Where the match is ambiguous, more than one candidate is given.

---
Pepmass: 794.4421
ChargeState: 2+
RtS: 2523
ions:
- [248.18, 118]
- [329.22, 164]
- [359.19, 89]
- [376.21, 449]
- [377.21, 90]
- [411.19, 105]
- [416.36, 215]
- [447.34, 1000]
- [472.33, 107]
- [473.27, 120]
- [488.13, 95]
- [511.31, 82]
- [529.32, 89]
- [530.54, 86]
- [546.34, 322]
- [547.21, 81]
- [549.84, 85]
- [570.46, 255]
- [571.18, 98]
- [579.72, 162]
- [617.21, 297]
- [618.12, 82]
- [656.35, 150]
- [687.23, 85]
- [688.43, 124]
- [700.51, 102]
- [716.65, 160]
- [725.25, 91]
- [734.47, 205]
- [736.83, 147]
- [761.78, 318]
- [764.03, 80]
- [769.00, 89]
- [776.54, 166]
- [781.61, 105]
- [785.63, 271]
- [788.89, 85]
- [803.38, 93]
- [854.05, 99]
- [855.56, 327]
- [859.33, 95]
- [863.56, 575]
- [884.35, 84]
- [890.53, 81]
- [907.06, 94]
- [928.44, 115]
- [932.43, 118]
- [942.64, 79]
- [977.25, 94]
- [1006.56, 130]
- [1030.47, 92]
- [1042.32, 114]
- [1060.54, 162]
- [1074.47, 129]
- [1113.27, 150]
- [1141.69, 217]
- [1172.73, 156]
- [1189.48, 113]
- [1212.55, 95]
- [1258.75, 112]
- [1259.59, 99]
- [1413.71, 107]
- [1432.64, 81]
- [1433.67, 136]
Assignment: LLATEQEDAAVAK(tmt)
P(correct): 0.99
PTMs: a TMT 6/10/11-plex tag on K13 | Calculated mass: 1586.8718 Da | Explained intensity: 34% | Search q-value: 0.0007 | Taxon: Homo sapiens | Precursor neutral mass: 1586.870 Da | Order not shown by the fragments: L1-T4
Explained peaks:
376.21  y1
447.34  y2
546.34  y3
688.43  y5
803.38  y6
932.43  y7
1060.54  y8
1189.48  y9
656.35  b6
1141.69  b11
1212.55  b12
359.19  y1-NH3
529.32  y3-NH3
785.63  parent-H2O++
377.21  y1 13C
547.21  y3 13C

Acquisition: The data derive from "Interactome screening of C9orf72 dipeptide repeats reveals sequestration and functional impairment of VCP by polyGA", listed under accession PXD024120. The sample was sourced from Homo sapiens. The study maps the proximity interactomes of the five C9orf72 dipeptide repeat proteins (polyGA, polyGR, polyPR, polyPA, polyGP; 125 repeats) fused to BioID2 and overexpressed in HEK293T cells, compared with BioID2 alone. Biotinylated proteins were pulled down with streptavidin and quantified in triplicate by TMT multiplexing, and the polyGA–VCP interaction was followed up. Sample details: strain: HEK293T; material: cells; extract: streptavidin pull-down of biotinylated proteins; mixed conditions: BioID2 alone, BioID2-polyGP, -polyGA, -polyPA, -polyGR, -polyPR, pools. Peptides were generated by digestion with trypsin. MS2 spectra: CID, acquired on Orbitrap Fusion Lumos. Expect fragment mass errors of up to 0.5 m/z.